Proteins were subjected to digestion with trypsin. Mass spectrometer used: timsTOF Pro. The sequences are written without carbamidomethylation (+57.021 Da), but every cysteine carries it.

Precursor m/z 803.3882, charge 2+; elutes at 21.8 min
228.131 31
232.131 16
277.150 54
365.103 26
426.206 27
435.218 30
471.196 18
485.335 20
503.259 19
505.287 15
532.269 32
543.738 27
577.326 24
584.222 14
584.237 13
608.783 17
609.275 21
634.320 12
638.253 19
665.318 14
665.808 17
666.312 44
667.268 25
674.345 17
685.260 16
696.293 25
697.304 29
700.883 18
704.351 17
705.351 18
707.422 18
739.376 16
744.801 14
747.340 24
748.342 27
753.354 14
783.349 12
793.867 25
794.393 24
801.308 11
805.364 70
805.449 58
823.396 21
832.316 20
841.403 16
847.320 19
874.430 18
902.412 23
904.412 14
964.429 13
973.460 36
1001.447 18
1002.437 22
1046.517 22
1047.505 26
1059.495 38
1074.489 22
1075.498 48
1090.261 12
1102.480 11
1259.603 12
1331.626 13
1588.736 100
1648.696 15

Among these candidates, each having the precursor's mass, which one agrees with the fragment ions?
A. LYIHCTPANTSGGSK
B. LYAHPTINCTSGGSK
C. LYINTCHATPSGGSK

The peptide is LYINTCHATPSGGSK (C).

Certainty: confident, 99%
Peak labels: 277.150 b(2) | 435.218 y(5) | 532.269 y(6) | 608.783 y(12)(2+) | 665.318 y(13)(2+) | 704.351 y(8) | 747.340 b(6)-H2O | 748.342 b(6)-NH3 | 794.393 precursor-H2O(2+) | 823.396 y(9)-H2O | 841.403 y(9) | 902.412 b(7) | 973.460 b(8) | 1001.447 y(10) | 1074.489 b(9) | 1102.480 y(11)